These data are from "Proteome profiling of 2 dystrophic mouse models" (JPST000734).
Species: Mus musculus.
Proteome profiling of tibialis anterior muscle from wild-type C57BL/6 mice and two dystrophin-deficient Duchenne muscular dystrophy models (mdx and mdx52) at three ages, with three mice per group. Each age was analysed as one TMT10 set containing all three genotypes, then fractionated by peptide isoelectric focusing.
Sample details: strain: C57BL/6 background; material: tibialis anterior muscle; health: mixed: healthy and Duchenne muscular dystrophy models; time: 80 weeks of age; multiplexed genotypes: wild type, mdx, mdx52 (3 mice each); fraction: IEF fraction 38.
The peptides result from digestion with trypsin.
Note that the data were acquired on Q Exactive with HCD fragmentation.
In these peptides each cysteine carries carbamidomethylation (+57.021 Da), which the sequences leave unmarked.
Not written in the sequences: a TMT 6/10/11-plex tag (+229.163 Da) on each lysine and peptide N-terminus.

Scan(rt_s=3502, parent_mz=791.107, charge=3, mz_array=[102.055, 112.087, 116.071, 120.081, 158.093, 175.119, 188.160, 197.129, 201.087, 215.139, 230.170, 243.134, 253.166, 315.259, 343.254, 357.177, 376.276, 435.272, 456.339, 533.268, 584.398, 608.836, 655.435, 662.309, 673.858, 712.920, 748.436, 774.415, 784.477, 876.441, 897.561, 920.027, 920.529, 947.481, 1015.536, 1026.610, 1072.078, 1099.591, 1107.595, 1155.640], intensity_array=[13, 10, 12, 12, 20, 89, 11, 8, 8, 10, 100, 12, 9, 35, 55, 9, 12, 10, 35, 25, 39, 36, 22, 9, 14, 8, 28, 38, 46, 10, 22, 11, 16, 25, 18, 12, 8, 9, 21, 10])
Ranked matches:
* LLQAEIEELRATLEQTER (firm)
Mods: only the fixed ones | Formula: C99[13C]4H176N27[15N]O35 | Monoisotopic mass: 2370.2957 Da | Cleavage: one end was not made by the enzyme
Interpreted peaks:
* 230.170 = whole tag
* 175.119 = y1
* 343.254 = b1
* 784.477 = b5
* 584.398 = b3
* 608.836 = y10^2+
* 315.259 = a1
* 456.339 = b2
* 748.436 = b11^2+
* 533.268 = y4
* 947.481 = y8
* 897.561 = b6
* 655.435 = b4
* 158.093 = y1-NH3
* 920.529 = b14^2+ M+1
* 102.055 = imm E
* 243.134 = int EI
* 1026.610 = b7
* 920.027 = b14^2+
* 876.441 = y7
* 112.087 = imm R-NH3
* 1155.640 = b8
* 215.139 = int TL
* 662.309 = y5
* 201.087 = int AE
* 197.129 = int TL-H2O
* 712.920 = b10^2+